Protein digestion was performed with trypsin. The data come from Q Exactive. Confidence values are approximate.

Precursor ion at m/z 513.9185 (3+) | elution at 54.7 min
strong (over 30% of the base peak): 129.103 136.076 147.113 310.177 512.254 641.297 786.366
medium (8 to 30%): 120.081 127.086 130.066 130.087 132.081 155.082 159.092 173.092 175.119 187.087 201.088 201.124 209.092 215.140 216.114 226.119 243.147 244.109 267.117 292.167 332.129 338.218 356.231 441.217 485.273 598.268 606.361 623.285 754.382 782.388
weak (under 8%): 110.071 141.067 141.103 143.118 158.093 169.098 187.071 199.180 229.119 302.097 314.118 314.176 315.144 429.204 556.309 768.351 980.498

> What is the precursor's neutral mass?
1538.734 Da; that is (m/z − 1.00728) times 3.

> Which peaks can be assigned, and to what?
  147.113 y(1) +K
  310.177 y(2) +Y
  441.217 y(3) +M
  512.254 y(4) +A
  641.297 y(5) +E
  754.382 y(6) +I
  243.147 b(2) +NK
  356.231 b(3) +I
  485.273 b(4) +E
  556.309 b(5) +A
  786.366 b(7) +DD
  129.103 y(1)-H2O
  130.087 y(1)-NH3
  292.167 y(2)-H2O
  623.285 y(5)-H2O
  226.119 b(2)-NH3
  338.218 b(3)-H2O
  768.351 b(7)-H2O
  173.092 internal-EA-CO
  187.071 internal-AD
  201.088 internal-EA
  201.124 internal-DI-CO
  229.119 internal-DI
  302.097 internal-ADD
  314.118 internal-EAM-H2O
  332.129 internal-EAM
  136.076 immonium Y

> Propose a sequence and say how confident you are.
NKIEADDIEAMYK (confidence 99%)

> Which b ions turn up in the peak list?
b2, b3, b4, b5 and b7.